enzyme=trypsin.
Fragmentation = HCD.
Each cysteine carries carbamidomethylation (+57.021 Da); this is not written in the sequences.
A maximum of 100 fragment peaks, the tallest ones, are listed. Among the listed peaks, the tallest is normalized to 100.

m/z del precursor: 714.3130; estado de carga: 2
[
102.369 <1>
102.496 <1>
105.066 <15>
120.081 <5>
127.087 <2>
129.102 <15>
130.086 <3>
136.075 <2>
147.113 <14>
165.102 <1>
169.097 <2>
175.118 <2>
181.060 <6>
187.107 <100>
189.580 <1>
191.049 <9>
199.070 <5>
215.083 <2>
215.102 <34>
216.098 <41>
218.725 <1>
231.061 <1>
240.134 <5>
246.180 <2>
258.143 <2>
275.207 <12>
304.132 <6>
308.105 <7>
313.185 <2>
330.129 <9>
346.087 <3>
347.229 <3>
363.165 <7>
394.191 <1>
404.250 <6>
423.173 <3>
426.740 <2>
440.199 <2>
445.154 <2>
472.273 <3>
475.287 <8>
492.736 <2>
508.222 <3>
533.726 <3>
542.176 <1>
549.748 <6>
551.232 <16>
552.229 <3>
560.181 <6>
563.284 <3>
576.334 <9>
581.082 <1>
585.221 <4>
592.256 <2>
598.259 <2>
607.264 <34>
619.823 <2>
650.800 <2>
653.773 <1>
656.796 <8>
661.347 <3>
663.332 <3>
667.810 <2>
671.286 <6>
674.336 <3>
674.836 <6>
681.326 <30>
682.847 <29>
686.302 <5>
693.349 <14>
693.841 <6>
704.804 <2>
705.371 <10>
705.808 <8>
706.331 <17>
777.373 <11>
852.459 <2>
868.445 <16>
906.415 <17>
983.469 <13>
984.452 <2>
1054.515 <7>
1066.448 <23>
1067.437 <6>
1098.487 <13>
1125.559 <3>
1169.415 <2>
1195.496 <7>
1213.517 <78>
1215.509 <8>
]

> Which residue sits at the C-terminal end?
Lysine (K)

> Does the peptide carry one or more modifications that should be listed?
No, nothing to report.

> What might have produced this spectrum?
  DVDDDYETAEKK (confidence 99%)

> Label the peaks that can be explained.
* 129.10 = y1-H2O
* 130.09 = y1-NH3
* 136.08 = imm. Y
* 147.11 = y1
* 187.11 = a2
* 215.10 = b2
* 231.06 = internal DD
* 240.13 = internal EK-H2O
* 258.14 = internal EK
* 275.21 = y2
* 330.13 = b3
* 346.09 = internal DDD
* 404.25 = y3
* 445.15 = b4
* 475.29 = y4
* 542.18 = b5-H2O
* 549.75 = y9++
* 560.18 = b5
* 576.33 = y5
* 598.26 = y10-H2O++
* 607.26 = y10++
* 656.80 = y11++
* 705.37 = y6
* 868.45 = y7
* 983.47 = y8
* 1098.49 = y9
* 1213.52 = y10

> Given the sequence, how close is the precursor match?
Theoretical m/z = 714.3123, thus error = +1.0 ppm.